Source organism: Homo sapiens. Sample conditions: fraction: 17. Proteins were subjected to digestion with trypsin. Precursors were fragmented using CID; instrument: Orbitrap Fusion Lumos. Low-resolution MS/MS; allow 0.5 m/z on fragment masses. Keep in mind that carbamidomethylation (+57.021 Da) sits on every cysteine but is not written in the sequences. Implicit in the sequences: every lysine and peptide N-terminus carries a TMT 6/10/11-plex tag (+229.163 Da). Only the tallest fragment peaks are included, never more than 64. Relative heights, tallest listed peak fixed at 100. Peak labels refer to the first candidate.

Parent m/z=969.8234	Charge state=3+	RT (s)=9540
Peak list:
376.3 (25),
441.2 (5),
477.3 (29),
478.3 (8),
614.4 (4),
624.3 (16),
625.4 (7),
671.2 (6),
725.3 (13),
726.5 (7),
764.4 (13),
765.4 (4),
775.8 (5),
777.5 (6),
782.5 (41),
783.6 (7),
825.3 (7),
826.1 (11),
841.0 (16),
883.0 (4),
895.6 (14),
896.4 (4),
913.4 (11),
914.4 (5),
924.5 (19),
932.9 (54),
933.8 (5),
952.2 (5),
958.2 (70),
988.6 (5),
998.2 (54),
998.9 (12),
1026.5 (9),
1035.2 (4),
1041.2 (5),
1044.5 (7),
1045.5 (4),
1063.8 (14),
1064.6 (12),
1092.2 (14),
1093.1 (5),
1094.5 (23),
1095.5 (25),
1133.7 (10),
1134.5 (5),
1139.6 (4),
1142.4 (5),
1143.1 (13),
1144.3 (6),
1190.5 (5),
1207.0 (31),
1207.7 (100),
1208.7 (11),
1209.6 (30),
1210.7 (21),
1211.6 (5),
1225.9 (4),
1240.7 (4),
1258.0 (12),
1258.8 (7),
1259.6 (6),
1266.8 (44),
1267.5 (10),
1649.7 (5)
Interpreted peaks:
y1 376.3
y2 477.3
y3 624.3
y4 725.3
y5 782.5
y6 913.4
y7 1044.5
b4 614.4
b5 777.5
b6 924.5
b8 1094.5
b9 1209.6
b12++ 775.8
b13 1649.7
b13++ 825.3
b14++ 883.0
b15++ 932.9
b16++ 998.2
b17++ 1063.8
b18++ 1092.2
b21++ 1266.8
y5-H2O 764.4
y7-H2O 1026.5
y9-H2O 1240.7
y13-H2O++ 841.0
b19-H2O++ 1133.7
b20-H2O++ 1207.0
y2 iso1 478.3
y3 iso1 625.4
y4 iso1 726.5
y5 iso1 783.6
y6 iso1 914.4
y7 iso1 1045.5
b9 iso1 1210.7
Proposed sequence: GVVEYFGLDPEDVDVMMGTFTK
Est. probability: 99%
Competing matches: none in contention
Mass error: -0.1 ppm; Intensity explained: 60%; Bond coverage: 15 of 21; Source protein: Serine palmitoyltransferase 2 (SPTLC2, O15270); Protein positions: 358-379; Residues the ladder does not order: G1-E4, G7-L8, P10-D12